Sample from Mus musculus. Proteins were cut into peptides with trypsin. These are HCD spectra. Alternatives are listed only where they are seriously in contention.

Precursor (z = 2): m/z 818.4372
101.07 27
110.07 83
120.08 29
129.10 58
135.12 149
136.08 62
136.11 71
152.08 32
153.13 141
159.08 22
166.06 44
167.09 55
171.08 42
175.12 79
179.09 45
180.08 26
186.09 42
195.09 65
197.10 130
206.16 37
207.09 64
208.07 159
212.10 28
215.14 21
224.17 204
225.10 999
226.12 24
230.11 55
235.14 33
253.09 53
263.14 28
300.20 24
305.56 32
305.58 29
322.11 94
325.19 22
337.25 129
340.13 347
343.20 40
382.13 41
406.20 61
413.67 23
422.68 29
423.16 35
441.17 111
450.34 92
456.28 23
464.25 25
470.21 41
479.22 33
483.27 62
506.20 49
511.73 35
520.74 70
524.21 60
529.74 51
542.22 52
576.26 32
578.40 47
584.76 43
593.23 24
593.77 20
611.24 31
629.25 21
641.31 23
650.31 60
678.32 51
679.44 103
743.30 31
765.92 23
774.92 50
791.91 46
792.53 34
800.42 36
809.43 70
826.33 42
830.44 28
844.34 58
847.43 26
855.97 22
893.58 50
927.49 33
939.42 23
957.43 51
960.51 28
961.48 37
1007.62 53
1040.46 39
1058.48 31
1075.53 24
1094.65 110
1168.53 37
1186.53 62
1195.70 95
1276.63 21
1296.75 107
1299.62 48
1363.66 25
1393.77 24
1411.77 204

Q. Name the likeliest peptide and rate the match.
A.
* SHDTTSNTLTQLLAK[Label:13C(6)] (almost certain, 99%)

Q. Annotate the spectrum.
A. {"153.13": "y1 +K[Label:13C(6)]", "224.17": "y2 +A", "337.25": "y3 +L", "450.34": "y4 +L", "578.40": "y5 +Q", "679.44": "y6 +T", "792.53": "y7 +L", "893.58": "y8 +T", "1007.62": "y9 +N", "1094.65": "y10 +S", "1195.70": "y11 +T", "1296.75": "y12 +T", "1411.77": "y13 +D", "774.92": "y14^2 +H", "225.10": "b2 +SH", "340.13": "b3 +D", "441.17": "b4 +T", "542.22": "b5 +T", "629.25": "b6 +S", "743.30": "b7 +N", "844.34": "b8 +T", "422.68": "b8^2", "957.43": "b9 +L", "479.22": "b9^2", "1058.48": "b10 +T", "529.74": "b10^2", "1186.53": "b11 +Q", "593.77": "b11^2", "1299.62": "b12 +L", "650.31": "b12^2", "135.12": "y1-H2O", "136.11": "y1-NH3", "206.16": "y2-H2O", "1393.77": "y13-H2O", "765.92": "y14-H2O^2", "207.09": "b2-H2O", "322.11": "b3-H2O", "423.16": "b4-H2O", "524.21": "b5-H2O", "611.24": "b6-H2O", "826.33": "b8-H2O", "413.67": "b8-H2O^2", "939.42": "b9-H2O", "470.21": "b9-H2O^2", "1040.46": "b10-H2O", "520.74": "b10-H2O^2", "1168.53": "b11-H2O", "584.76": "b11-H2O^2", "641.31": "b12-H2O^2", "197.10": "a2", "809.43": "prec-H2O^2", "212.10": "internal TQ-H2O", "215.14": "internal TL", "230.11": "internal TQ", "253.09": "internal HD", "325.19": "internal LTQ-H2O", "343.20": "internal LTQ", "456.28": "internal LTQL", "101.07": "Imm-Q", "110.07": "Imm-H"}

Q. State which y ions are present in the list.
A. y1, y2, y3, y4, y5, y6, y7, y8, y9, y10, y11, y12, y13 and y14.